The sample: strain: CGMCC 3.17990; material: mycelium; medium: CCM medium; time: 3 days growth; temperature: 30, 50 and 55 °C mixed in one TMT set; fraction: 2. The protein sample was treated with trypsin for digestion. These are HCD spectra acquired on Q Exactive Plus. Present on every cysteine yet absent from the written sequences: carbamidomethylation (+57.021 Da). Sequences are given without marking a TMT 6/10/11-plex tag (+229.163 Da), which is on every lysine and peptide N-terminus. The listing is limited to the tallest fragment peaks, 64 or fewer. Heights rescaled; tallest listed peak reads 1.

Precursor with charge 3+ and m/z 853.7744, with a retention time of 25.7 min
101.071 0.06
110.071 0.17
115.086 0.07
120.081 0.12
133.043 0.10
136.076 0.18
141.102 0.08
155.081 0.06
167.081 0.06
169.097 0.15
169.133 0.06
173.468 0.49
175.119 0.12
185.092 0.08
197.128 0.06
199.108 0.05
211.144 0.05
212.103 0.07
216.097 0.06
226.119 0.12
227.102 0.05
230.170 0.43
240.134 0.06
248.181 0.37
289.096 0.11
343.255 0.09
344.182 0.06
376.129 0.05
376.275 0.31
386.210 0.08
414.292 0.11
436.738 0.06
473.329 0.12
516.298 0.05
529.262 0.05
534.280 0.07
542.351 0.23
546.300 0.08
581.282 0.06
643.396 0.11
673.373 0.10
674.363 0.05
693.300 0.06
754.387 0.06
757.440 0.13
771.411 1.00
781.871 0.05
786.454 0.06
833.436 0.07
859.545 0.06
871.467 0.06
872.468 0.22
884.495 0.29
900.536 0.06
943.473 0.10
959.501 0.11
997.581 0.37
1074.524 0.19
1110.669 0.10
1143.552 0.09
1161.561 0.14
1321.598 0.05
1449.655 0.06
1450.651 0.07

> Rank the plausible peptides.
1) IAQTNDSDSCQIIIPQSQVGR [confident, 99%]

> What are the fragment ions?
immonium Q = 101.071, immonium C(cam) = 133.043, y1 = 175.119, internal IP = 211.144, internal TN = 216.097, internal PQ = 226.119, cleaved tag = 230.170, internal CQ = 289.096, b1 = 343.255, internal SCQ = 376.129, y7^2 = 386.210, b2 = 414.292, b3 = 542.351, y5 = 546.300, b4 = 643.396, y6 = 674.363, y7-17 = 754.387, b5 = 757.440, y7 = 771.411, b6 = 872.468, y8 = 884.495, b7 = 959.501, y9 = 997.581, b8 = 1074.524, y10 = 1110.669, b9-18 = 1143.552, b9 = 1161.561, b10 = 1321.598, b11 = 1449.655, b11 isotope = 1450.651

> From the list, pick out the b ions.
b1, b2, b3, b4, b5, b6, b7, b8, b9, b10 and b11.

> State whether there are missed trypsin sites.
Missed sites: 0.